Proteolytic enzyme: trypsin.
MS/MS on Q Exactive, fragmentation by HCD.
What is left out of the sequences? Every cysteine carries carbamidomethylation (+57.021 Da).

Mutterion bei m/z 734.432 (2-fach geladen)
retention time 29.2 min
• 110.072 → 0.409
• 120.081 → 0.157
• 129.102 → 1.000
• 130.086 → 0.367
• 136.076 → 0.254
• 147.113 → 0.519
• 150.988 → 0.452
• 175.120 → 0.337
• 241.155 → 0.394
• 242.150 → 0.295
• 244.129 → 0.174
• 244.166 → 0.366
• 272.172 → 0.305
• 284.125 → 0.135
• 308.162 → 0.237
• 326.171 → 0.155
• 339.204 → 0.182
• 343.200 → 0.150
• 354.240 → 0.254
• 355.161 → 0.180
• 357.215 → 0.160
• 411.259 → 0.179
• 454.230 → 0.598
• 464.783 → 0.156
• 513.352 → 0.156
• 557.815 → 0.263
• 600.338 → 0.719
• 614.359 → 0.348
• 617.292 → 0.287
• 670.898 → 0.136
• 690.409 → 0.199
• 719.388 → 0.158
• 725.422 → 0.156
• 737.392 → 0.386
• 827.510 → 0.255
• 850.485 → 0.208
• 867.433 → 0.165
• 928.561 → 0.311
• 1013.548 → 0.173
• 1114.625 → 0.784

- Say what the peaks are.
  1114.625 (y10), 241.155 (b2), 614.359 (y11²⁺), 175.120 (y1), 928.561 (y8), 272.172 (y2), 557.815 (y10²⁺), 827.510 (y7), 354.240 (b3), 411.259 (b4), 464.783 (y8²⁺), 513.352 (y4), 725.422 (precursor-H2O²⁺), 670.898 (y12²⁺)

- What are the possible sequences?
  [+27.9949]-VLLGETGKEKLPR (0.85) / other (0.15)

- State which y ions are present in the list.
  y1, y2, y4, y7, y8, y10, y11 and y12.

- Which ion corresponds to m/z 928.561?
  The peak at m/z 928.561 is assigned to y8, which represents the last 8 residues (TGKEKLPR), charge 1+.

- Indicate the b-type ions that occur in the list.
  b2, b3 and b4.